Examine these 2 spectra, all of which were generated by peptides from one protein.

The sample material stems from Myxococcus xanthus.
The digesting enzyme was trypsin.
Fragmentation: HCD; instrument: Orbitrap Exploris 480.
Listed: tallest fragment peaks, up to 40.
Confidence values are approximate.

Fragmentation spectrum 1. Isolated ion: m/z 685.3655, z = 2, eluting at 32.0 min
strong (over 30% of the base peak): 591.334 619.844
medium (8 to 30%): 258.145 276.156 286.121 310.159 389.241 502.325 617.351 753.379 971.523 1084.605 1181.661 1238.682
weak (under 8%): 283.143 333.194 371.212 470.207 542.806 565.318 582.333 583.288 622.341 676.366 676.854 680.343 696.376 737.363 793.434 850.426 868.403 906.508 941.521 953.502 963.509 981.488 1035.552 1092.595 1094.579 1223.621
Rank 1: MGPLK[+226.0776]DLLEK
Probability: 90%
Runners-up: none
What each peak is:
276.156,y2
389.241,y3
502.325,y4
617.351,y5
971.523,y6
1084.605,y7
542.806,y7++
1181.661,y8
591.334,y8++
1238.682,y9
619.844,y9++
286.121,b3
753.379,b5
868.403,b6
981.488,b7
1094.579,b8
1223.621,b9
258.145,y2-H2O
582.333,y8-H2O++
676.366,precursor-H2O++
676.854,precursor-NH3++
470.207,int. K[+226.0776]D
565.318,int. PLK[+226.0776]
583.288,int. LK[+226.0776]D
622.341,int. GPLK[+226.0776]
680.343,int. PLK[+226.0776]D
696.376,int. LK[+226.0776]DL
793.434,int. PLK[+226.0776]DL
906.508,int. PLK[+226.0776]DLL

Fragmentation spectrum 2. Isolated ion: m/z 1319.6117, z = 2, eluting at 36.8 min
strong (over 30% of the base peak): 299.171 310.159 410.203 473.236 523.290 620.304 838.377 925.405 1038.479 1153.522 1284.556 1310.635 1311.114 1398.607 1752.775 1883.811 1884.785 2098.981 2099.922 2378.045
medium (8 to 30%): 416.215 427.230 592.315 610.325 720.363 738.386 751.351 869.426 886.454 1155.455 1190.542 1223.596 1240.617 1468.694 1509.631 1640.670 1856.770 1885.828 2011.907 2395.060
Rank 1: QLGQLSQMK[+226.0776]NMDLSSMFGGDPK
Probability: 90%
Runners-up: none
What each peak is:
416.215,y4
473.236,y5
620.304,y6
751.351,y7
838.377,y8
925.405,y9
1038.479,y10
1153.522,y11
1284.556,y12
1398.607,y13
1752.775,y14
1883.811,y15
299.171,b3
427.230,b4
886.454,b8
1240.617,b9
2395.060,b20
1190.542,y20-NH3++
410.203,b4-NH3
523.290,b5-NH3
610.325,b6-NH3
738.386,b7-NH3
869.426,b8-NH3
1223.596,b9-NH3
1468.694,b11-NH3
2378.045,b20-NH3
1311.114,precursor-NH3++

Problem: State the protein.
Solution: Signal recognition particle protein (ffh, A0AAE6G2Y4).

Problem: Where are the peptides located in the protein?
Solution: MGPLKDLLEK (352-361), QLGQLSQMKNMDLSSMFGGDPK (451-472).

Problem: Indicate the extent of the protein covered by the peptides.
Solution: The peptides include 32 of the 548 residues of the protein (6%).